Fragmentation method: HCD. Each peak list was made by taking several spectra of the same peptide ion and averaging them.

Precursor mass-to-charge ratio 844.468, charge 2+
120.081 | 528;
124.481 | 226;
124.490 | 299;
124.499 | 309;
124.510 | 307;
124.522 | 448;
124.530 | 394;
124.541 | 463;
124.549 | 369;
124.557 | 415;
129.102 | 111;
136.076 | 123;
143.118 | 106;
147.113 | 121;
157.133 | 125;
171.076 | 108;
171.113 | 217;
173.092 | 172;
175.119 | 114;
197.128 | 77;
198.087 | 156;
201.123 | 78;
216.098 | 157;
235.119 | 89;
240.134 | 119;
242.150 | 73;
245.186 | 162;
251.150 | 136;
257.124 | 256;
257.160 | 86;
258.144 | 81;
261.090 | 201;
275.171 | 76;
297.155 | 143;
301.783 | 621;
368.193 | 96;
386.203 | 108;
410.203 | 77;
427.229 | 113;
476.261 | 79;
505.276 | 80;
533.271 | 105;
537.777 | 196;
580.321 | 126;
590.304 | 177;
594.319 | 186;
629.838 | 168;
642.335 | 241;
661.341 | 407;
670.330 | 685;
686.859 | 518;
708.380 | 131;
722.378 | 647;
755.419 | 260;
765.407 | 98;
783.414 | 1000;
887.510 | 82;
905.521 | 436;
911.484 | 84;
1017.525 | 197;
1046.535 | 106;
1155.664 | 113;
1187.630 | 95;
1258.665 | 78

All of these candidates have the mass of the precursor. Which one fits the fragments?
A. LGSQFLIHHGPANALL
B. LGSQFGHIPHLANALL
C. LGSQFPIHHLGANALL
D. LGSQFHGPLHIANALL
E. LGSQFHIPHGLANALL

Answer: E, LGSQFHIPHGLANALL.

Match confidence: 0.99
Peaks accounted for: 120.081 Imm-F, 143.118 a2, 171.113 b2, 198.087 int SQ-H2O, 216.098 int SQ, 235.119 int PH, 240.134 b3-H2O, 242.150 int GLA, 245.186 y2, 251.150 int HI, 257.124 int ANA, 258.144 b3, 368.193 b4-H2O, 386.203 b4, 476.261 int PHGLA, 505.276 a5, 533.271 b5, 537.777 b10++, 590.304 int PHGLAN, 594.319 b11++, 629.838 b12++, 642.335 a6, 670.330 b6, 686.859 b13++, 722.378 b14++, 755.419 a7, 765.407 b7-H2O, 783.414 b7, 905.521 y9, 1017.525 b9, 1155.664 y11, 1187.630 b11, 1258.665 b12